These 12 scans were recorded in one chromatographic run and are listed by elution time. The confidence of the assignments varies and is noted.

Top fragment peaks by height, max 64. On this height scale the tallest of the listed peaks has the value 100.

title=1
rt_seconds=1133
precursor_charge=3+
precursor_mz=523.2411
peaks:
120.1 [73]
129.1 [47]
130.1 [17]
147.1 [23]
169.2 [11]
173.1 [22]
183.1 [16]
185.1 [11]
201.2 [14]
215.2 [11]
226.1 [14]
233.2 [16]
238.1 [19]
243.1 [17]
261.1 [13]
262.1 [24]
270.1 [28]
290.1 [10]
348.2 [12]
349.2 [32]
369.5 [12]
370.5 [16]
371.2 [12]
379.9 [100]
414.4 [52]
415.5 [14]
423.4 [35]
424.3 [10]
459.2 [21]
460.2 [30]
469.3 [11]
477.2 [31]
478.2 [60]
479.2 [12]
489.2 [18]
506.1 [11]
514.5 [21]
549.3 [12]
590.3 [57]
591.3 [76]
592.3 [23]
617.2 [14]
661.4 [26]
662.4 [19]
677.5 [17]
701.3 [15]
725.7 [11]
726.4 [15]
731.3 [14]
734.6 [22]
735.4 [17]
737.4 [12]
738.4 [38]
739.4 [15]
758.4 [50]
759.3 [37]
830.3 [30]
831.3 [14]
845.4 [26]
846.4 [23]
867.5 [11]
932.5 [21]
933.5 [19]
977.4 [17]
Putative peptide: VNKDDEEFIESN(+0.98)K, good, 90%
Assigned peaks: 147.1 = y(1)+ +K; 262.1 = y(2)+ +N(+0.98); 349.2 = y(3)+ +S; 478.2 = y(4)+ +E; 591.3 = y(5)+ +I; 738.4 = y(6)+ +F; 867.5 = y(7)+ +E; 701.3 = b(6)+; 830.3 = b(7)+ +E; 977.4 = b(8)+ +F; 489.2 = b(8)++; 129.1 = y(1)-H2O+; 120.1 = imm F; 479.2 = y(4)+ isotope; 592.3 = y(5)+ isotope; 739.4 = y(6)+ isotope; 831.3 = b(7)+ isotope

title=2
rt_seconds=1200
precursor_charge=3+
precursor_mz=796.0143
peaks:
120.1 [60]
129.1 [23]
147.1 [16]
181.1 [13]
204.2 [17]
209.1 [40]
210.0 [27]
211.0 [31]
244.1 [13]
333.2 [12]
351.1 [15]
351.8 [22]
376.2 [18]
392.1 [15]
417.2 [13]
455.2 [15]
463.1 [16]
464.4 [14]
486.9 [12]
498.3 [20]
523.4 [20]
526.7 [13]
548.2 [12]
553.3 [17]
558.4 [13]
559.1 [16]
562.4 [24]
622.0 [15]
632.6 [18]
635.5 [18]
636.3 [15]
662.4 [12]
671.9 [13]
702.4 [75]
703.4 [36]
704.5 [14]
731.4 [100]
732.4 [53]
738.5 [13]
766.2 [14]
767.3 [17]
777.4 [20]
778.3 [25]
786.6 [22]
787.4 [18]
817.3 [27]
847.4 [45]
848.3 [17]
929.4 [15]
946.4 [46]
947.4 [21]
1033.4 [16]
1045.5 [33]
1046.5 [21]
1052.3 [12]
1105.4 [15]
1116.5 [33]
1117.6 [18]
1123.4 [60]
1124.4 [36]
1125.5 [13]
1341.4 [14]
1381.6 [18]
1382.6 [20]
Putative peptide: GMDSC(+57.02)KGDSGGAFAVQ(+0.98)DPNDKTK, good, 85%
Assigned peaks: 147.1 = y(1)+ +K; 376.2 = y(3)+ +KT; 702.4 = y(6)+ +PND; 351.8 = y(6)++; 817.3 = y(7)+ +D; 946.4 = y(8)+ +Q(+0.98); 1045.5 = y(9)+ +V; 523.4 = y(9)++; 1116.5 = y(10)+ +A; 632.6 = y(11)++ +F; 498.3 = b(10)++; 1052.3 = b(11)+ +G; 526.7 = b(11)++; 1123.4 = b(12)+ +A; 562.4 = b(12)++; 1341.4 = b(14)+ +FA; 129.1 = y(1)-H2O+; 929.4 = y(8)-NH3+; 1105.4 = b(12)-H2O+; 553.3 = b(12)-H2O++; 662.4 = b(14)-H2O++; 120.1 = imm F; 703.4 = y(6)+ isotope; 947.4 = y(8)+ isotope; 1046.5 = y(9)+ isotope; 1117.6 = y(10)+ isotope; 1124.4 = b(12)+ isotope

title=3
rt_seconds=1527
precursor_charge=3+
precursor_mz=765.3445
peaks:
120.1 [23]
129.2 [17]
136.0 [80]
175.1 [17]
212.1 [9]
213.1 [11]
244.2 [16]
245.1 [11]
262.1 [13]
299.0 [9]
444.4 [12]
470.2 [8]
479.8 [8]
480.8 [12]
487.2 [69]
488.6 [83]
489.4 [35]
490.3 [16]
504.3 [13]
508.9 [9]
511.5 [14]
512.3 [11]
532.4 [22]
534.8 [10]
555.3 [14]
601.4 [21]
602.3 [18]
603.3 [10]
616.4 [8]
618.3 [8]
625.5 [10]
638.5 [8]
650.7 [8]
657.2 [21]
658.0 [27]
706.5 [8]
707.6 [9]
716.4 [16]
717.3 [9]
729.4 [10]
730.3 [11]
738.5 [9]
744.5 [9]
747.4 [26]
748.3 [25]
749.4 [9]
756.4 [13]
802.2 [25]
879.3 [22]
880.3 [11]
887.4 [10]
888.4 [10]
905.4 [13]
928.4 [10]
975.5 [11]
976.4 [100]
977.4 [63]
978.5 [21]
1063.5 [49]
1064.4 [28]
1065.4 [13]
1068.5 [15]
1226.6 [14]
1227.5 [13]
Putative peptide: FNKNNEGTYYSPNYN(+0.98)PQSR, good, 90%
Assigned peaks: 175.1 = y(1)+ +R; 487.2 = y(4)+ +PQS; 879.3 = y(7)+ +NYN(+0.98); 976.4 = y(8)+ +P; 488.6 = y(8)++; 1063.5 = y(9)+ +S; 532.4 = y(9)++; 1226.6 = y(10)+ +Y; 504.3 = b(4)+; 618.3 = b(5)+ +N; 747.4 = b(6)+ +E; 905.4 = b(8)+ +GT; 1068.5 = b(9)+ +Y; 534.8 = b(9)++; 616.4 = b(10)++ +Y; 470.2 = y(4)-NH3+; 479.8 = y(8)-H2O++; 729.4 = b(6)-H2O+; 730.3 = b(6)-NH3+; 888.4 = b(8)-NH3+; 650.7 = b(11)-H2O++; 756.4 = b(13)-H2O++; 262.1 = y(2)+ or b(2)+; 120.1 = imm F; 136.0 = imm Y; 880.3 = y(7)+ isotope; 977.4 = y(8)+ isotope; 1064.4 = y(9)+ isotope; 1227.5 = y(10)+ isotope

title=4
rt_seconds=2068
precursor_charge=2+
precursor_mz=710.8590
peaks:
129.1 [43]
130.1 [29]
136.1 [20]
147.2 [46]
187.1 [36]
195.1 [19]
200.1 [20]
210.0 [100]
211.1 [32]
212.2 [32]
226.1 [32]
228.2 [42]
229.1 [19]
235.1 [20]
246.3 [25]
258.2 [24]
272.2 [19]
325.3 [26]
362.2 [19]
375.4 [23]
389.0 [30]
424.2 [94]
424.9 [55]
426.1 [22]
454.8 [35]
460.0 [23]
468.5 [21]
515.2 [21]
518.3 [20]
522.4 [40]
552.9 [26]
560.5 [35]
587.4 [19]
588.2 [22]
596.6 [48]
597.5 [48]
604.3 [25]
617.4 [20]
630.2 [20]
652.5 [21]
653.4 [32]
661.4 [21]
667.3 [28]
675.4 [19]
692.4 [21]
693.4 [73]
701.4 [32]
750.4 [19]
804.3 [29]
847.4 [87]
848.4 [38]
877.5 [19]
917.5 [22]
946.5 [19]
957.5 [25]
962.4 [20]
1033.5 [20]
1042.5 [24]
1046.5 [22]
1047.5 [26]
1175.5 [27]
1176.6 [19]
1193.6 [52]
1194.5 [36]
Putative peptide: VQFELHYQ(+0.98)EVK, good, 95%
Assigned peaks: 147.2 = y(1)+ +K; 246.3 = y(2)+ +V; 667.3 = y(5)+ +YQ(+0.98)E; 804.3 = y(6)+ +H; 1193.6 = y(9)+ +FEL; 661.4 = y(10)++ +Q; 228.2 = b(2)+ +VQ; 617.4 = b(5)+ +FEL; 1175.5 = b(9)+; 129.1 = y(1)-H2O+; 210.0 = b(2)-H2O+; 200.1 = a(2)+; 375.4 = y(3)+ or b(3)+; 917.5 = y(7)+ or b(7)+; 1046.5 = y(8)+ or b(8)+; 136.1 = imm Y; 1176.6 = b(9)+ isotope; 1194.5 = y(9)+ isotope

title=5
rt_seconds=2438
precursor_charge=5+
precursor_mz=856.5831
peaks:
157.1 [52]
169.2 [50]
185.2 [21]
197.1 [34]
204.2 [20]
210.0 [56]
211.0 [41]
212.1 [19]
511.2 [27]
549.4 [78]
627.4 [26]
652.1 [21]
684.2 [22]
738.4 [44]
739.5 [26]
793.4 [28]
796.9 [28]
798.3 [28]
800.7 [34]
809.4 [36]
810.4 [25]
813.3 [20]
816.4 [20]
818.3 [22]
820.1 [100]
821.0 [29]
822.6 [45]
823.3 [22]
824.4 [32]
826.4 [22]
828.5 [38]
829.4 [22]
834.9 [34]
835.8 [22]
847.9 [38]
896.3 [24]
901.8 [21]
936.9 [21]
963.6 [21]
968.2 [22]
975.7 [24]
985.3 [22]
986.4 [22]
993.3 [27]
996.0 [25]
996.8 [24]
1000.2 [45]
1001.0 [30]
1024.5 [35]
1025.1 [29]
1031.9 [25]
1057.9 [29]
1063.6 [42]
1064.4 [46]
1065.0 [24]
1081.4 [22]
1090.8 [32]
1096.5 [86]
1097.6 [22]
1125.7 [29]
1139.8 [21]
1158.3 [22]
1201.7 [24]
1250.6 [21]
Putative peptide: AIPVAQDLNAPSDWDS(+79.97)RGKDSYETSQLDDQSAETHSHK, speculative, 25%; alternatively AIPVAQDLNAPS(+79.97)DWDSRGKDSYETSQLDDQSAETHSHK, speculative, 25%; alternatively AIPVAQDLNAPSDWDSRGKDSY(+79.97)ETSQLDDQSAETHSHK, speculative, 15%; alternatively AIPVAQDLNAPSDWDSRGKDS(+79.97)YETSQLDDQSAETHSHK, speculative, 5%
Localization is not certain.
Assigned peaks (best match): 738.4 = y(6)+; 809.4 = y(7)+ +A; 1024.5 = y(9)+ +QS; 1096.5 = y(28)+++; 185.2 = b(2)+ +AI; 993.3 = b(10)+; 823.3 = b(22)+++; 157.1 = a(2)+; 896.3 = y(8)+ or y(23)+++; 739.5 = y(6)+ isotope

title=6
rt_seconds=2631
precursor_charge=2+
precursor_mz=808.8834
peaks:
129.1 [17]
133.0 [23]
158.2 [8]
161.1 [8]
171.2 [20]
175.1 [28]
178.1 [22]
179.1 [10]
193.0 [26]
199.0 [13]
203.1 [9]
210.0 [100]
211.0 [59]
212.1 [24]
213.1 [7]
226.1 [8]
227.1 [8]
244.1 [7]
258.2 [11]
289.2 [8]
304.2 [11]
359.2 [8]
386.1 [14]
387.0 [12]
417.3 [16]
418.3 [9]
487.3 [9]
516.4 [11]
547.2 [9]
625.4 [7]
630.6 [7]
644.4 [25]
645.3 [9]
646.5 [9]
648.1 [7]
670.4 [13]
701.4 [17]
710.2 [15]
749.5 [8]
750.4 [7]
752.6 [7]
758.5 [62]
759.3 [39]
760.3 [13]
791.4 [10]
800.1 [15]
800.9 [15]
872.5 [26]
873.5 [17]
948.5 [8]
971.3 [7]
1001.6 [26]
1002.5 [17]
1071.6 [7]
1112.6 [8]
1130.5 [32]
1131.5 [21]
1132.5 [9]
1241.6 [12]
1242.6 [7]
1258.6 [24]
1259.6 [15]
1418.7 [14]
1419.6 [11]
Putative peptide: TPC(+57.02)QQ(+0.98)ELDQVLER, fair, 70%; alternatively TPC(+57.02)QQELDQ(+0.98)VLER, speculative, 20%
Localization is not certain.
Assigned peaks (best match): 175.1 = y(1)+ +R; 304.2 = y(2)+ +E; 417.3 = y(3)+ +L; 516.4 = y(4)+ +V; 644.4 = y(5)+ +Q; 759.3 = y(6)+ +D; 872.5 = y(7)+ +L; 1001.6 = y(8)+ +E; 1130.5 = y(9)+ +Q(+0.98); 1258.6 = y(10)+ +Q; 1418.7 = y(11)+ +C(+57.02); 758.5 = y(12)++ +P; 199.0 = b(2)+ +TP; 359.2 = b(3)+ +C(+57.02); 487.3 = b(4)+ +Q; 158.2 = y(1)-NH3+; 1112.6 = y(9)-H2O+; 1241.6 = y(10)-NH3+; 749.5 = y(12)-H2O++; 171.2 = a(2)+; 800.1 = parent-H2O++; 645.3 = y(5)+ isotope; 760.3 = y(6)+ isotope; 873.5 = y(7)+ isotope; 1002.5 = y(8)+ isotope; 1131.5 = y(9)+ isotope; 1242.6 = y(10)-NH3+ isotope; 1259.6 = y(10)+ isotope; 1419.6 = y(11)+ isotope

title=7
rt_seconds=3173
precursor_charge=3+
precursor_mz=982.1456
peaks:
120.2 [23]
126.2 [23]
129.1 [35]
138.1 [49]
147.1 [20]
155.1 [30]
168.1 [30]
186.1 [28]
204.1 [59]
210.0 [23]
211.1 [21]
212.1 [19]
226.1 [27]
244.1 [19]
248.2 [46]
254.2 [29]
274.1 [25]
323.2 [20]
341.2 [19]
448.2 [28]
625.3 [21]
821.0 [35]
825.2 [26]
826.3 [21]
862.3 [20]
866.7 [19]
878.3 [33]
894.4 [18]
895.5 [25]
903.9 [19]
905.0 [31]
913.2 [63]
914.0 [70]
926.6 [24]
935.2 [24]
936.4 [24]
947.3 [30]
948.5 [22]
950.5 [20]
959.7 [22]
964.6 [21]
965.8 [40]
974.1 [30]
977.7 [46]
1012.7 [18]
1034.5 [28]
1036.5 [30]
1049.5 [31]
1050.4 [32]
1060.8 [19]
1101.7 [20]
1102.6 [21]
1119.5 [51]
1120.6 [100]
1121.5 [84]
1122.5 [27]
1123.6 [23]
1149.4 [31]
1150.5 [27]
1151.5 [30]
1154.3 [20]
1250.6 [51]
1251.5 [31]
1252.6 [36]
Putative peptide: KLSENTDFLAPGVSSFTDSNQQESITK via the M+1 peak, fair, 70%; alternatively KLSEN(+0.98)TDFLAPGVSSFTDSNQQESITK, speculative, 15%
Either deamidation, or the instrument picked a heavier isotope.
Assigned peaks (best match): 147.1 = y(1)+ +K; 248.2 = y(2)+ +T; 448.2 = y(4)+ +SI; 947.3 = y(8)+; 1034.5 = y(9)+ +S; 1149.4 = y(10)+ +D; 1250.6 = y(11)+ +T; 913.2 = y(17)++; 935.2 = b(8)+; 1119.5 = b(10)+ +LA; 129.1 = y(1)-H2O+; 903.9 = y(17)-H2O++; 1102.6 = b(10)-NH3+; 120.2 = imm F; 1150.5 = y(10)+ isotope; 1251.5 = y(11)+ isotope

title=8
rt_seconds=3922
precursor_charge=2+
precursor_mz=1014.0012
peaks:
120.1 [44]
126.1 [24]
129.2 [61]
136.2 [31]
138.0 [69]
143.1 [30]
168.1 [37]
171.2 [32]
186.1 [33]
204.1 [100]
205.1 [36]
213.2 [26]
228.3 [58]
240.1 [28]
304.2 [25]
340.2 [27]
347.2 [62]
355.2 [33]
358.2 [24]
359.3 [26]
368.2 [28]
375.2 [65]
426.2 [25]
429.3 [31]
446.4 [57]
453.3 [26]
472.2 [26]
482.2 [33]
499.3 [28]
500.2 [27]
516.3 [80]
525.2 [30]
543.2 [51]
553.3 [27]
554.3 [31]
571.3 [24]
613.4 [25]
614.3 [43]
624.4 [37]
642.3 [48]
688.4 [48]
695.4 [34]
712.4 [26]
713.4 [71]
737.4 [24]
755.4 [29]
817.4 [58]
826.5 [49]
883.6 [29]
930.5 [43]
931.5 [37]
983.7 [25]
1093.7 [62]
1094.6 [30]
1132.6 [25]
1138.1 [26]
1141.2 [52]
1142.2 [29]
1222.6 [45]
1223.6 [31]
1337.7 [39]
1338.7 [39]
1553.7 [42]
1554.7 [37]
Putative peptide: AVGFVSEDEYLEIQ(+0.98)GITR, firm, 98%
Assigned peaks: 446.4 = y(4)+; 688.4 = y(6)+ +IQ(+0.98); 817.4 = y(7)+ +E; 930.5 = y(8)+ +L; 1093.7 = y(9)+ +Y; 1222.6 = y(10)+ +E; 1337.7 = y(11)+ +D; 1553.7 = y(13)+ +SE; 171.2 = b(2)+ +AV; 228.3 = b(3)+ +G; 375.2 = b(4)+ +F; 358.2 = b(4)-NH3+; 543.2 = b(6)-H2O+; 143.1 = a(2)+; 347.2 = a(4)+; 120.1 = imm F; 136.2 = imm Y; 1094.6 = y(9)+ isotope; 1223.6 = y(10)+ isotope; 1338.7 = y(11)+ isotope; 1554.7 = y(13)+ isotope

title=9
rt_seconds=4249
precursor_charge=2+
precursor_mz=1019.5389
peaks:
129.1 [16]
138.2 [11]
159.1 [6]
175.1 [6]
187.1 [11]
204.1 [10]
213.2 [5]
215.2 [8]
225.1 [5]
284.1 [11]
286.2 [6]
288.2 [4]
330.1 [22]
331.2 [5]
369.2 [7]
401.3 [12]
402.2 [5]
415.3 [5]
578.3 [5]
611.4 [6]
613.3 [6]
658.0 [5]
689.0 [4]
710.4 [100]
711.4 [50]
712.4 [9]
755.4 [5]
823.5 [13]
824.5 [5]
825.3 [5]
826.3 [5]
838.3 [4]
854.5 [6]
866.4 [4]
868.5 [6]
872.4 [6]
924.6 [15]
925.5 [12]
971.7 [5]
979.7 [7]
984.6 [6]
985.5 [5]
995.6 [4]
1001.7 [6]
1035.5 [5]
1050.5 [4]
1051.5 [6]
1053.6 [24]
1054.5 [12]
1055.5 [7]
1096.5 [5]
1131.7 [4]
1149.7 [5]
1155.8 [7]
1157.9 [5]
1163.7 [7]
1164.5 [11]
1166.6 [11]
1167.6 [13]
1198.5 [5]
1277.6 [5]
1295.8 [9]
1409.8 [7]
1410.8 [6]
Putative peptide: TLDLGENQ(+0.98)LETLPPDLLR, fair, 80%; alternatively TLDLGEN(+0.98)QLETLPPDLLR, speculative, 15%
Localization is not certain.
Assigned peaks (best match): 175.1 = y(1)+ +R; 288.2 = y(2)+ +L; 401.3 = y(3)+ +L; 613.3 = y(5)+ +PD; 710.4 = y(6)+ +P; 823.5 = y(7)+ +L; 924.6 = y(8)+ +T; 1053.6 = y(9)+ +E; 1166.6 = y(10)+ +L; 1295.8 = y(11)+ +Q(+0.98); 1409.8 = y(12)+ +N; 215.2 = b(2)+ +TL; 330.1 = b(3)+ +D; 872.4 = b(8)+; 985.5 = b(9)+ +L; 1035.5 = y(9)-H2O+; 1149.7 = y(10)-NH3+; 611.4 = b(6)-H2O+; 854.5 = b(8)-H2O+; 1096.5 = b(10)-H2O+; 1198.5 = b(11)-NH3+; 187.1 = a(2)+; 415.3 = a(4)+; 711.4 = y(6)+ isotope; 824.5 = y(7)+ isotope; 1054.5 = y(9)+ isotope; 1410.8 = y(12)+ isotope

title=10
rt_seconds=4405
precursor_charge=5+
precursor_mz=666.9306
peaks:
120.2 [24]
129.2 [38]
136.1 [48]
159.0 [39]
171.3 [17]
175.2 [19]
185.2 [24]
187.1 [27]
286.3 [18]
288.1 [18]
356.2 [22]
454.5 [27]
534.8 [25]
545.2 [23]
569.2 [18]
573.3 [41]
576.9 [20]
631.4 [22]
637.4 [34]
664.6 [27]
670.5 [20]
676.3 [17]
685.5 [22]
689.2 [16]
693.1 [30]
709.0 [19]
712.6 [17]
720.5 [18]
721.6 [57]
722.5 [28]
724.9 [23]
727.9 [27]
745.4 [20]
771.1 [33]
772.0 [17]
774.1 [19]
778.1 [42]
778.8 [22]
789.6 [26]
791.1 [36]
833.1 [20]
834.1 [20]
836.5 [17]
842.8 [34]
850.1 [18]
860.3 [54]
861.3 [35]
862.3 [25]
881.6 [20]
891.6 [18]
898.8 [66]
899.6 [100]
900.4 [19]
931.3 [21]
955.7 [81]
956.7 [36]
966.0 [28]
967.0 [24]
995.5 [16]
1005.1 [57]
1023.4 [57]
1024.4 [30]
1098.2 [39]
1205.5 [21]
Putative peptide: RMPC(+57.02)AEDYLSVVLN(+0.98)QLC(+57.02)VLHEKTPVSDR, speculative, 20%; alternatively RMPC(+57.02)AEDYLSVVLNQ(+0.98)LC(+57.02)VLHEKTPVSDR, speculative, 20%
Localization is not certain.
Assigned peaks (best match): 175.2 = y(1)+ +R; 573.3 = y(5)+; 931.3 = y(8)+ +EKT; 534.8 = y(9)++ +H; 898.8 = y(15)++; 955.7 = y(16)++ +L; 637.4 = y(16)+++; 1005.1 = y(17)++ +V; 670.5 = y(17)+++; 1098.2 = y(19)++ +SV; 288.1 = b(2)+ +RM; 545.2 = b(4)+ +PC(+57.02); 745.4 = b(6)+ +AE; 860.3 = b(7)+ +D; 1023.4 = b(8)+ +Y; 1205.5 = b(10)-H2O+; 129.2 = a(1)+; 136.1 = imm Y; 861.3 = b(7)+ isotope; 1024.4 = b(8)+ isotope

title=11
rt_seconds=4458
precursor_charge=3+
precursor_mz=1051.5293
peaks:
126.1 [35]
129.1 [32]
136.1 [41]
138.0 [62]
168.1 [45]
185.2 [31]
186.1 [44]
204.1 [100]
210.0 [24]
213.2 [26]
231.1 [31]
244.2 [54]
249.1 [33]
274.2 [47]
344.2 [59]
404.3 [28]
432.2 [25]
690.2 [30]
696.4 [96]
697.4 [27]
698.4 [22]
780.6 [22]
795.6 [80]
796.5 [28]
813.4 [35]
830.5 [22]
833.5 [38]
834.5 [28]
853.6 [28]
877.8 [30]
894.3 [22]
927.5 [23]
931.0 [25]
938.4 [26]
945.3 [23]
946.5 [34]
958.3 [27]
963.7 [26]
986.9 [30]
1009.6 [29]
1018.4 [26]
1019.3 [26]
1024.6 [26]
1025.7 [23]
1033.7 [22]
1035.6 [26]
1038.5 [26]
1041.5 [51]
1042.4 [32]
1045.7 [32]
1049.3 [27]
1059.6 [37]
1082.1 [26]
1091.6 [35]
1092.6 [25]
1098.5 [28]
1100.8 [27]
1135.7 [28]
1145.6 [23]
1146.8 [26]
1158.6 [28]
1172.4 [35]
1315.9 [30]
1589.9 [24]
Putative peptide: FTLC(+57.02)PNGYYFAIDPNGYVLLHPNLQPK via the M+1 peak, good, 85%
Assigned peaks: 244.2 = y(2)+ +PK; 696.4 = y(6)+; 833.5 = y(7)+ +H; 946.5 = y(8)+ +L; 1059.6 = y(9)+ +L; 1158.6 = y(10)+ +V; 1589.9 = y(14)+; 795.6 = y(14)++; 945.3 = y(17)++ +AID; 1018.4 = y(18)++ +F; 1315.9 = y(23)++; 877.8 = y(23)+++; 931.0 = y(24)+++ +C(+57.02); 249.1 = b(2)+ +FT; 830.5 = b(14)++; 129.1 = y(1)-H2O+; 1041.5 = y(9)-H2O+; 1009.6 = y(18)-H2O++; 231.1 = b(2)-H2O+; 344.2 = b(3)-H2O+; 1098.5 = b(9)-H2O+; 136.1 = imm Y; 697.4 = y(6)+ isotope; 1042.4 = y(9)-H2O+ isotope

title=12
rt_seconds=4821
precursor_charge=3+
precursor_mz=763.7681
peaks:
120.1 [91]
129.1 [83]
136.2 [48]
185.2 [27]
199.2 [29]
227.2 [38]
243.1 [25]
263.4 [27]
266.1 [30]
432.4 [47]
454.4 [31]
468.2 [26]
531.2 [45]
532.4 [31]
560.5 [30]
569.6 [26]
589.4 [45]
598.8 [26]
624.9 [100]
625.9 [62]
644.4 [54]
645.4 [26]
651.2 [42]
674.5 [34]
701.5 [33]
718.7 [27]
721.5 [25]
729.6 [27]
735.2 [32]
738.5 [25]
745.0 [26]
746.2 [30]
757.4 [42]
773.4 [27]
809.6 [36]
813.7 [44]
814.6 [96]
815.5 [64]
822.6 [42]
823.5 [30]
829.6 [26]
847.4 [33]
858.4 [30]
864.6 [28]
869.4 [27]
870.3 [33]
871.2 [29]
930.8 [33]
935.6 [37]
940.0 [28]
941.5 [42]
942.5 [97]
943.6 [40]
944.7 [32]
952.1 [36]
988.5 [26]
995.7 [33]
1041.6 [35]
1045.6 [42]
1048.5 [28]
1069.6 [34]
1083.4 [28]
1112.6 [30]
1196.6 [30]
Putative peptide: LDAHKVLSALQ(+0.98)AVQGLLVAQ(+0.98)GR, firm, 98%
Assigned peaks: 432.4 = y(4)+; 531.2 = y(5)+ +V; 644.4 = y(6)+ +L; 757.4 = y(7)+ +L; 814.6 = y(8)+ +G; 942.5 = y(9)+ +Q; 1041.6 = y(10)+ +V; 1112.6 = y(11)+ +A; 813.7 = y(16)++; 995.7 = y(19)++ +HKV; 864.6 = b(8)+; 935.6 = b(9)+ +A; 468.2 = b(9)++; 1048.5 = b(10)+ +L; 589.4 = b(11)++ +Q(+0.98); 624.9 = b(12)++ +A; 674.5 = b(13)++ +V; 738.5 = b(14)++ +Q; 729.6 = b(14)-H2O++; 645.4 = y(6)+ isotope; 815.5 = y(8)+ isotope; 943.6 = y(9)+ isotope

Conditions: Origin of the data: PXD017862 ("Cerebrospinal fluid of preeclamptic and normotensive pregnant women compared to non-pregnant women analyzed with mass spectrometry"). The sample analysed here came from Homo sapiens. Enzymatic digestion was performed using trypsin. Tandem mass spectra were obtained on Orbitrap Fusion Lumos by means of HCD fragmentation. Fragment m/z values are accurate only to about 0.5.